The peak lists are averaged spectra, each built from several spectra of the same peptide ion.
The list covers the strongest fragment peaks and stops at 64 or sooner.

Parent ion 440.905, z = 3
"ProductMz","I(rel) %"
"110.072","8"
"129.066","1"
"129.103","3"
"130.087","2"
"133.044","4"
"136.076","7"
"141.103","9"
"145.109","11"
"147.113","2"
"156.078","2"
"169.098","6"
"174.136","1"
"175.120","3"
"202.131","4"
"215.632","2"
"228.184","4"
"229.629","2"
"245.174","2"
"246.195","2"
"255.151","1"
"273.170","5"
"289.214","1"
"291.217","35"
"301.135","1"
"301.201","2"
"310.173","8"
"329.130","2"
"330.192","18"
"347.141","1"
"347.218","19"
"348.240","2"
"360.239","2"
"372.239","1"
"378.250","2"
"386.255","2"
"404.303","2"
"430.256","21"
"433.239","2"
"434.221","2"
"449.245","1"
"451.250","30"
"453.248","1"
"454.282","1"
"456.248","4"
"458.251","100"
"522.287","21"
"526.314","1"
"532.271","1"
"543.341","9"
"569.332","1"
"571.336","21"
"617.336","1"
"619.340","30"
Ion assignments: AG internal = 129.066 | imm. C(cam) = 133.044 | PA-CO internal = 141.103 | whole tag = 145.109 | PA internal = 169.098 | a1+ = 174.136 | b1+ = 202.131 | a2+ = 245.174 | b2+ = 273.170 | y1+ = 291.217 | y4++ = 310.173 | PAC(+57.02) internal = 329.130 | b3+ = 330.192 | a4+ = 430.256 | y2-H2O+ = 433.239 | y2-NH3+ = 434.221 | y2+ = 451.250 | b4+ = 458.251 | y3+ = 522.287 | a5+ = 543.341 | b5+ = 571.336 | y4+ = 619.340
Proposed peptide: (+144.10)-GAGQIMPAC(+57.02)K(+144.10)
Estimated probability: 99%
Modified residues: an iTRAQ 4-plex tag on the N-terminus, carbamidomethylation on C9 and an iTRAQ 4-plex tag on K10 | Backbone bonds with an ion: 9 of 9

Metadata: The sample was taken from Plasmodium falciparum. Fragmentation = HCD.